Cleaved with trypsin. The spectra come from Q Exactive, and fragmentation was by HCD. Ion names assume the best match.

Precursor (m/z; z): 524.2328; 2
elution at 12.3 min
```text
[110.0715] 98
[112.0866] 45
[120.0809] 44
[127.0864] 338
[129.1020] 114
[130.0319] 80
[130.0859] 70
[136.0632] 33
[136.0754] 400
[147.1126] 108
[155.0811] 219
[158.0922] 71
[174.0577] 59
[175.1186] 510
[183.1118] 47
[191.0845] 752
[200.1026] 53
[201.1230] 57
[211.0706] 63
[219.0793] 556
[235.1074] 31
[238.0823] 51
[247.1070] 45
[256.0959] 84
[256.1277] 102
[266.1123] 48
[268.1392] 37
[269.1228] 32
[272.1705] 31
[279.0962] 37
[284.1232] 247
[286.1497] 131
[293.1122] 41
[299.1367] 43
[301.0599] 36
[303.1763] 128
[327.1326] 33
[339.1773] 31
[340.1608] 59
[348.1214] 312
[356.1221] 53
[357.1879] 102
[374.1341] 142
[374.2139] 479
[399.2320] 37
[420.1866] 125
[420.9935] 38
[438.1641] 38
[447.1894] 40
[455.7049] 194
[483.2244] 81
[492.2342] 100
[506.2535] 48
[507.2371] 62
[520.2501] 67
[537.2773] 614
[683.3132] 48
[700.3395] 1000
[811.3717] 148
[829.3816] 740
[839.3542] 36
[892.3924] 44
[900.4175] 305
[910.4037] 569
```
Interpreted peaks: 175.12 y1; 303.18 y2; 374.21 y3; 537.28 y4; 700.34 y5; 829.38 y6; 900.42 y7; 219.08 b2; 348.12 b3; 158.09 y1-NH3; 286.15 y2-NH3; 357.19 y3-NH3; 520.25 y4-NH3; 683.31 y5-NH3; 811.37 y6-H2O; 155.08 b2-CH4SO; 284.12 b3-CH4SO; 447.19 b4-CH4SO; 191.08 a2; 492.23 precursor-CH4SO 2+; 200.10 internal-AQ; 235.11 internal-YA; 293.11 internal-EY; 299.14 internal-YY-CO; 327.13 internal-YY; 112.09 Imm-R-NH3; 136.08 Imm-Y
Assignment: M(ox)AEYYAQR
Chance of being right: 99%
Close rivals: none
PTMs: oxidation on M1
Formula: C45H66N12O15S
Precursor error: +1.8 ppm
Intensity explained: 69%
Bond coverage: 7 of 7
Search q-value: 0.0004
Specificity: one end was not made by the enzyme